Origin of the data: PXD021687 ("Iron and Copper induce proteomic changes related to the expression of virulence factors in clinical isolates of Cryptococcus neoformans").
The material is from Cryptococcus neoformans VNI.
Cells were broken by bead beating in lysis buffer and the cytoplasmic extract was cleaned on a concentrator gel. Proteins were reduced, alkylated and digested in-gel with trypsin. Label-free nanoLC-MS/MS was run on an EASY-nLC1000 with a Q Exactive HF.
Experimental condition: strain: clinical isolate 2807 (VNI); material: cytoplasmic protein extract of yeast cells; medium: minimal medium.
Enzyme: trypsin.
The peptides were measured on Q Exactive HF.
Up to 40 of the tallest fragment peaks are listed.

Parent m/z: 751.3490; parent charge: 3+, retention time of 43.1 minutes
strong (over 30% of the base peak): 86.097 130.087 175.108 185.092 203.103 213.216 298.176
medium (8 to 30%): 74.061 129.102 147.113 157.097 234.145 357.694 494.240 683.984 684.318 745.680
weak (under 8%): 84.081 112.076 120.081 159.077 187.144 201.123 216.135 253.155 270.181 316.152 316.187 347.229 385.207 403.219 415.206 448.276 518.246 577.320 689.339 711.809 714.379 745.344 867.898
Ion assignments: y1 +K = 147.113; y1^2 = 74.061; y2 +S = 234.145; y3 +L = 347.229; y4 +T = 448.276; y5 +E = 577.320; y6 +H = 714.379; y6^2 = 357.694; y7^2 +D = 415.206; y9^2 +SA = 494.240; y12^2 +KFD = 689.339; y15^2 +NQD = 867.898; y18^3 +LSD = 683.984; b2 +TT = 203.103; b3 +L = 316.187; b4 +S = 403.219; b5 +D = 518.246; y1-H2O = 129.102; y1-NH3 = 130.087; y2-H2O = 216.135; b2-H2O = 185.092; b3-H2O = 298.176; b4-H2O = 385.207; a2 = 175.108; parent-H2O^3 = 745.344; parent-NH3^3 = 745.680; SA internal = 159.077; LS internal = 201.123; LSD internal = 316.152; imm K-NH3 = 84.081; imm L/I = 86.097; imm F = 120.081; y18^3 iso1 = 684.318
Suggested sequence: TTLSDNQDKFDSADHETLSK
Confidence: 99%
Modifications: none
Formula: C93H146N26O39
Theoretical neutral mass: 2251.0240 Da
Matched intensity: 89%
Bonds covered: 13 of 19
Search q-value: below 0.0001
From protein: Transcriptional coregulator SSA1 (SSA1, J9VZ70)
Residues: 549-568
Taxon: Cryptococcus neoformans
Order not shown by the fragments: N6-D8, K9-D11, S12-A13